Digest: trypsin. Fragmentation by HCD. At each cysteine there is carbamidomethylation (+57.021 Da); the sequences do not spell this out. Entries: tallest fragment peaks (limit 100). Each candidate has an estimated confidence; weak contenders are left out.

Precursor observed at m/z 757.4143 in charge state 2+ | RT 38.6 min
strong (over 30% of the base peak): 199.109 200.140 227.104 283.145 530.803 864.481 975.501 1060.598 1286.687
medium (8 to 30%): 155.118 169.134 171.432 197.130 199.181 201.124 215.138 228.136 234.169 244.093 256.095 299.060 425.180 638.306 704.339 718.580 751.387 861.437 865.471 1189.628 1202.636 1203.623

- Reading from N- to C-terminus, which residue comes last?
  Arginine, written R.

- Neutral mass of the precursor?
  The value is 1512.814 Da, the product of (m/z − 1.00728) and 2.

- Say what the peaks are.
  y4 = 638.31, y5 = 751.39, y6 = 864.48, y8 = 1060.60, y8++ = 530.80, y9 = 1189.63, y10 = 1286.69, b2 = 228.14, a2 = 200.14, PV-CO internal = 169.13, PV internal = 197.13, PE-CO internal = 199.11, PE internal = 227.10

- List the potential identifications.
  NIPEPVLINYWR (high, 99%)

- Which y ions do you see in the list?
  y4, y5, y6, y8, y9 and y10.

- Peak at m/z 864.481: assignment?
  The identity of the m/z 864.481 peak is y6: the last 6 residues (LINYWR), charge 1+.